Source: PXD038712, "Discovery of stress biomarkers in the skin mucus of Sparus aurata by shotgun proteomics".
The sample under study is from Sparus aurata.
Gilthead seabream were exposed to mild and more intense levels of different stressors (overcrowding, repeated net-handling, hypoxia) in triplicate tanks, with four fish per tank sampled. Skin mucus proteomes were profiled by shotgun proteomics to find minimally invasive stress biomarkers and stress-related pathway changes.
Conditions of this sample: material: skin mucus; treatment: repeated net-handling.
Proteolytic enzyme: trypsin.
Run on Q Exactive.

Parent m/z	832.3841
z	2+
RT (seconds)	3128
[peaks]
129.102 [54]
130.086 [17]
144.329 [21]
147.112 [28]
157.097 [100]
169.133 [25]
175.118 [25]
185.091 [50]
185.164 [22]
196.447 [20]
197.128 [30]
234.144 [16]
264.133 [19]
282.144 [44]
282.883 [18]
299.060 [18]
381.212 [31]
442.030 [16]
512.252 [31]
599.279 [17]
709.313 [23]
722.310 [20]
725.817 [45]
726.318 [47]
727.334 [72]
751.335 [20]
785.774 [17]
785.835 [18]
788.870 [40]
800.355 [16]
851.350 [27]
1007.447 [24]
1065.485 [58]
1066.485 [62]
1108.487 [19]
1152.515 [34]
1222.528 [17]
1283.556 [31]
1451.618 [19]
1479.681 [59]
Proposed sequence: SPPVMSPSTATQMDSK (very strong)
Monoisotopic mass: 1662.7593 Da
Error: -3.4 ppm
Backbone bonds with an ion: 9 of 15
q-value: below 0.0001
Protein's organism: Sparus aurata
Stretches of unproven order: P7-A10, T11-D14
What each peak is: {"a2": 157.097, "y10 iso1": 1066.485, "y14": 1479.681, "y10": 1065.485, "y1-H2O": 129.102, "b2": 185.091, "b3": 282.144, "y15++": 788.870, "y11": 1152.515, "y12": 1283.556, "b5": 512.252, "b4": 381.212, "internal PV": 197.128, "y1": 147.112, "internal PV-CO": 169.133, "y6": 709.313, "b3-H2O": 264.133, "y1-NH3": 130.086, "b6": 599.279, "y2": 234.144}
Likely co-fragmented peptide: VLPMNTGVEGGETAC[+57.0215]K, 2+, precursor 831.90. Ions: y7 722.310, y8 851.350, y10 1007.447, y11 1108.487, y12 1222.528